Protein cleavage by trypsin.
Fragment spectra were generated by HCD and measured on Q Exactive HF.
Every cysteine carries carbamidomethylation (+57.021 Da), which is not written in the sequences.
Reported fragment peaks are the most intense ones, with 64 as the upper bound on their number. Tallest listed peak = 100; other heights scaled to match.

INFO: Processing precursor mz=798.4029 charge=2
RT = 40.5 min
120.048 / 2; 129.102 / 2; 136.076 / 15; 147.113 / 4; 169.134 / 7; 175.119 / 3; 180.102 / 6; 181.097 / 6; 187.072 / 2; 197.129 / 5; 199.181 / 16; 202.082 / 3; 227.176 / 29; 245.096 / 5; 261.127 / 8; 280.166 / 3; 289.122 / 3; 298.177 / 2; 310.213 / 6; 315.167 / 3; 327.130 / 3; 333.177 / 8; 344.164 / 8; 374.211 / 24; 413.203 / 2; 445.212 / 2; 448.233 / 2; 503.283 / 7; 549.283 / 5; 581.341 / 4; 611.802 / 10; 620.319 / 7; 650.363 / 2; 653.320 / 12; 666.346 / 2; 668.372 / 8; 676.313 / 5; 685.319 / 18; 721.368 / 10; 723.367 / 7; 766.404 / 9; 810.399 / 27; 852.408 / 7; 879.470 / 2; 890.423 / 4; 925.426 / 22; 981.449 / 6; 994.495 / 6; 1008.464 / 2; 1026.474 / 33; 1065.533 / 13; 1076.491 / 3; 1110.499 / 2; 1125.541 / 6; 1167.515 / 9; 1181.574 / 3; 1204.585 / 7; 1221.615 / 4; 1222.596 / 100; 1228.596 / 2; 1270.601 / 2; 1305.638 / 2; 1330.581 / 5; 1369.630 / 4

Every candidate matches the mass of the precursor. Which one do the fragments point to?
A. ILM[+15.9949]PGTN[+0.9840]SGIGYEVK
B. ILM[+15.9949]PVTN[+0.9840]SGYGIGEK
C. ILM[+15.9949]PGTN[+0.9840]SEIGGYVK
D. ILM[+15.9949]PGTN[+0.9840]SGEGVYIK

B: ILM[+15.9949]PVTN[+0.9840]SGYGIGEK.

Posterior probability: 0.99
Peak annotations: y12 = 1222.596; y10 = 1026.474; b2 = 227.176; y8 = 810.399; b3 = 374.211; y9 = 925.426; y13 2+ = 685.319; a2 = 199.181; imm(Y) = 136.076; y13-CH4SO 2+ = 653.320; y12 2+ = 611.802; p-CH4SO 2+ = 766.404; LM[+15.9949] internal = 261.127; M[+15.9949]PV internal = 344.164; y3 = 333.177; y7 = 723.367; y12-H2O = 1204.585; y5 = 503.283; PV-CO internal = 169.134; y11 = 1125.541; b3-CH4SO = 310.213; y13-H2O 2+ = 676.313; M[+15.9949]P internal = 245.096; PV internal = 197.129; y13 = 1369.630; y1 = 147.113; y3-H2O = 315.167; b10-NH3 = 1076.491; PVT-H2O internal = 280.166; y13-CH4SO = 1305.638; y10-H2O = 1008.464; y6 = 666.346; GE internal = 187.072; PVT internal = 298.177; PVTN[+0.9840] internal = 413.203; M[+15.9949]PVT internal = 445.212; y1-H2O = 129.102